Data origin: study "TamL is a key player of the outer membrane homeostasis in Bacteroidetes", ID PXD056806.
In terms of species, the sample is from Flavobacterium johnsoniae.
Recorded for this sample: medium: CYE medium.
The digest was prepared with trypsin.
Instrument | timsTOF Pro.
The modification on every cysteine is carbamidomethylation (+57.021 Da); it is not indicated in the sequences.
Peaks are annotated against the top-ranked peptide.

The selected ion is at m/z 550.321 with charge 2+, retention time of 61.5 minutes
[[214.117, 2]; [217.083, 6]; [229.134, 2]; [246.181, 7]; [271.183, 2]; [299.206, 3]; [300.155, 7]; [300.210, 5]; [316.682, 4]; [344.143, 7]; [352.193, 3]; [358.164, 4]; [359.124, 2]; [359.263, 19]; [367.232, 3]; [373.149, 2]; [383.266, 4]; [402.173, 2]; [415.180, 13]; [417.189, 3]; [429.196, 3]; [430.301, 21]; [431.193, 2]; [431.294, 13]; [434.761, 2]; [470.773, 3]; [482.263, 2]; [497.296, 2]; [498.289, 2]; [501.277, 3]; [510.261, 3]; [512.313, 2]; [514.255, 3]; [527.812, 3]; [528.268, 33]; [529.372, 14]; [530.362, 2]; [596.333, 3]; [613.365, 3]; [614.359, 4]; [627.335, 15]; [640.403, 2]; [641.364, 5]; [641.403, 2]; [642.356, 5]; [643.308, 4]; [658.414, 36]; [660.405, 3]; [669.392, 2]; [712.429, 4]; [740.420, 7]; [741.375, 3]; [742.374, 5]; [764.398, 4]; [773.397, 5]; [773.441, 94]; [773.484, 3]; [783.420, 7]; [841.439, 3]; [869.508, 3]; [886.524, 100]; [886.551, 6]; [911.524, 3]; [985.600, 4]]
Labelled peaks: {"y2 +VK": 246.181, "y3 +L": 359.263, "y4 +A": 430.301, "y5 +V": 529.372, "y6 +E": 658.414, "y7 +D": 773.441, "y8 +I": 886.524, "y9 +V": 985.600, "b3 +GGV": 214.117, "b8": 741.375, "y6-H2O": 640.403, "y8-NH3": 869.508, "y8-H2O++": 434.761, "internal-EVA": 300.155, "internal-DEV": 344.143, "internal-VALV": 383.266, "internal-DEVA": 415.180}
Match: GGVIDEVALVK (prob. 0.99)
Intensity explained: 62%; Measured neutral mass: 1098.627 Da; Order not shown by the fragments: V10-K11